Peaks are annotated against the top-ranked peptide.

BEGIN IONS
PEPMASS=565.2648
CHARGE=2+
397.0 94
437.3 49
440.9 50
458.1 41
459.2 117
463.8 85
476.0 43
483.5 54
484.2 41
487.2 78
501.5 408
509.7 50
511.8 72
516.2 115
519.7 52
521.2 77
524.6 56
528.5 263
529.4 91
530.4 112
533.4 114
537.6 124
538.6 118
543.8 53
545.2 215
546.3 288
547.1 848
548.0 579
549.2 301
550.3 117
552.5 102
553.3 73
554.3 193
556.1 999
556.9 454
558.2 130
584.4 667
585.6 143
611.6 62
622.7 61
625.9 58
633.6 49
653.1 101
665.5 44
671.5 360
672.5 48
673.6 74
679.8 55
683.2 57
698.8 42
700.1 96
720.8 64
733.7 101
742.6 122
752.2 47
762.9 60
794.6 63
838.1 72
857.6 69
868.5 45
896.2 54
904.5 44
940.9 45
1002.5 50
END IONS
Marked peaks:
459.2  b6
501.5  y10²⁺
546.3  b7
556.1  p-H2O²⁺
584.4  y5
585.6  y5+i
671.5  y6
672.5  y6+i
742.6  y7
857.6  y8
868.5  b10
ID: GAGSDASPPQSR - 0.99
Chemical formula: C44H72N16O19; Theoretical neutral mass: 1128.5160 Da; Intensity explained: 35%; Observed mass: 1128.515 Da; Residues whose order the peaks leave open: G1-A2, G3-S4, P8-Q10, S11-R12

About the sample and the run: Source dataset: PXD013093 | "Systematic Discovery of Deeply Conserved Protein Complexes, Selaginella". Source species: Selaginella moellendorffii. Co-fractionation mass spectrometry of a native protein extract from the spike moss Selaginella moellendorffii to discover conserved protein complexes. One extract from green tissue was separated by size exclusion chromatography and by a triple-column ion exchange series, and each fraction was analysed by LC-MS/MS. Protein digestion was performed with trypsin. MS used: Orbitrap Fusion Lumos. Low-resolution MS/MS; allow 0.5 m/z on fragment masses.